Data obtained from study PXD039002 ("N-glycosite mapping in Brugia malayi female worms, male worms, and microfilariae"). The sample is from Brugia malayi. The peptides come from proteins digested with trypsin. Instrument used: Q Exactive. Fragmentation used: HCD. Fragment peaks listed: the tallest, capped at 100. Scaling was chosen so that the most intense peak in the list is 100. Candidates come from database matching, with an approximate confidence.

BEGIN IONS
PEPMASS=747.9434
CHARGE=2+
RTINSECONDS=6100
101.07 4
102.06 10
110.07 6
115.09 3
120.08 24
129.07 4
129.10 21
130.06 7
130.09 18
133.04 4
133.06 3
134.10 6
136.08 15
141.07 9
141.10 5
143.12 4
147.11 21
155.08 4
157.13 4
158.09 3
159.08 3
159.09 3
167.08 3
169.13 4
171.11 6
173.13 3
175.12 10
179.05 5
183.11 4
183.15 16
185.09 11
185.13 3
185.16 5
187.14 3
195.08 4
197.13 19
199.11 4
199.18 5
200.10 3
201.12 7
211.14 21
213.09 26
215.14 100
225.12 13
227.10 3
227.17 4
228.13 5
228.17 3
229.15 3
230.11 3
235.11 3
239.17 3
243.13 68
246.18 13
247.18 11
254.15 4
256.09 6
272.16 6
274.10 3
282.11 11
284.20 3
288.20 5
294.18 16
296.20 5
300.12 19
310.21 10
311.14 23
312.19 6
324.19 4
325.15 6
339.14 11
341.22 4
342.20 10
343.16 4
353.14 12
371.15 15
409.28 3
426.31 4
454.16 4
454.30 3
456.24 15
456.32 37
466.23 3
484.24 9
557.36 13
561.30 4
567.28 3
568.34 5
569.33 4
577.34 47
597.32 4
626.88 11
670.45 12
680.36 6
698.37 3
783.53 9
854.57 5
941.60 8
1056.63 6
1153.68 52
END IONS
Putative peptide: ELVPDSALLTPLVK - 0.99
Calculated monoisotopic mass: 1493.8705 Da
Matched intensity: 72%
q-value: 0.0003
Precursor neutral mass: 1493.872 Da
Peak identities: 102.06 a1, 129.10 y1-H2O, 130.09 y1-NH3, 141.07 internal-SA-H2O, 147.11 y1, 157.13 internal-AL-CO, 159.08 internal-SA, 169.13 internal-VP-CO, 171.11 internal-TP-CO, 183.15 internal-PL-CO, 185.09 internal-PD-CO, 185.13 internal-AL, 197.13 internal-VP, 199.11 internal-TP, 199.18 internal-LL-CO, 211.14 internal-PL, 213.09 internal-PD, 215.14 a2, 225.12 b2-H2O, 227.17 internal-LL, 228.17 y2-H2O, 229.15 y2-NH3, 243.13 b2, 246.18 y2, 254.15 internal-SAL-H2O, 256.09 internal-DSA-H2O, 272.16 internal-SAL, 274.10 internal-DSA, 282.11 internal-PDS-H2O, 294.18 internal-LTP-H2O, 300.12 internal-PDS, 310.21 internal-LVP, 312.19 internal-LTP, 324.19 b3-H2O, 342.20 b3, 371.15 internal-PDSA, 456.32 y4, 484.24 internal-PDSAL, 557.36 y5, 568.34 y11-H2O 2+, 577.34 y11 2+, 597.32 internal-PDSALL, 626.88 y12 2+, 670.45 y6, 783.53 y7, 854.57 y8, 941.60 y9, 1056.63 y10, 1153.68 y11